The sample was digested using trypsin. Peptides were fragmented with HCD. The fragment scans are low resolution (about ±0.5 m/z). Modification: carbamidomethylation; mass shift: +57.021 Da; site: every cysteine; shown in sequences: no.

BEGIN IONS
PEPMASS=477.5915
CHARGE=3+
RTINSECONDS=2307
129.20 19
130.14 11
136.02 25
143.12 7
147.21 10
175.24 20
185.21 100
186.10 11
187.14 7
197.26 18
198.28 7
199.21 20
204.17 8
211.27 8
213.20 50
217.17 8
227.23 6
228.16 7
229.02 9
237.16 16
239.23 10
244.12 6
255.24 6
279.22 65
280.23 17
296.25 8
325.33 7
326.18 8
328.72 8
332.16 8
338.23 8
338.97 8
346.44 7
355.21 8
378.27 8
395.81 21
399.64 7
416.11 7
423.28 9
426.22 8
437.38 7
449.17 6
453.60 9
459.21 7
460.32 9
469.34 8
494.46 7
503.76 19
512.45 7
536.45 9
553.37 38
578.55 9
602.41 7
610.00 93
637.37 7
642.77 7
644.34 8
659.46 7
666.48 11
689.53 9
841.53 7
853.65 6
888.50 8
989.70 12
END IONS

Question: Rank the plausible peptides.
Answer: VLLVTDDENTRR (0.99)

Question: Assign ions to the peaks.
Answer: y1 at 175.24 | a2 at 185.21 | b2 at 213.20 | b3 at 326.18 | y5++ at 338.23 | y6++ at 395.81 | y7++ at 453.60 | y8++ at 503.76 | y9++ at 553.37 | y10++ at 610.00 | y11++ at 666.48

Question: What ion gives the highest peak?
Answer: m/z 185.21 = a2; the first 2 residues (VL), charge 1+, minus CO.

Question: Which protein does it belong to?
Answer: Large ribosomal subunit protein uL4 (rplD, Q9RXK1), residues 148 to 159.

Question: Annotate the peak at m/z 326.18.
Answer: m/z 326.18 is assigned as b3, that is, the first 3 residues (VLL), charge 1+.